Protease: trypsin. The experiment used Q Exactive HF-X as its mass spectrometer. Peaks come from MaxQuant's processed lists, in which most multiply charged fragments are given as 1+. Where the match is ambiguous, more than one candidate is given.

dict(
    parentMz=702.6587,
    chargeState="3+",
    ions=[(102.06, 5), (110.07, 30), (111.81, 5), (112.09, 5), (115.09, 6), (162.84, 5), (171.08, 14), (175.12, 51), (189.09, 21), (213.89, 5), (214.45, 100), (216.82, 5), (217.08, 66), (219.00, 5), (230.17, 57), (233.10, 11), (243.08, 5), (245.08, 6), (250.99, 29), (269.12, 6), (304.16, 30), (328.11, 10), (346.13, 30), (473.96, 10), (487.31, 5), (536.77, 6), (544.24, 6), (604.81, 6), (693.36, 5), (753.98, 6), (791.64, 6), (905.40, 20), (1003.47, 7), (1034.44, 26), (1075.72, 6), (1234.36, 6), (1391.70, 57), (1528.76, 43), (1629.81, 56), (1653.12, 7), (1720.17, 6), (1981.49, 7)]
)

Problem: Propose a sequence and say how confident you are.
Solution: TDEMTHK[+229.1629]ETNEQEER, 99%

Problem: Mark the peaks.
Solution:
mz,ion
102.06,immonium E
110.07,immonium H
112.09,immonium R-17
175.12,y1
189.09,a2
217.08,b2
230.17,cleaved tag
233.10,int. MT
245.08,int. DE
304.16,y2
328.11,b3-18
346.13,b3
487.31,int. K[+229.1629]E
536.77,b7^2
544.24,y4-17
905.40,y7
1034.44,y8
1391.70,y9
1528.76,y10
1629.81,y11

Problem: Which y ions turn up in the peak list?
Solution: y1, y2, y7, y8, y9, y10 and y11.

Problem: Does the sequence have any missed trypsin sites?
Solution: Total missed: 1 (after K7).

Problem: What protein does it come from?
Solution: Protein ELYS (AHCTF1, Q8WYP5), residues 2069 to 2083.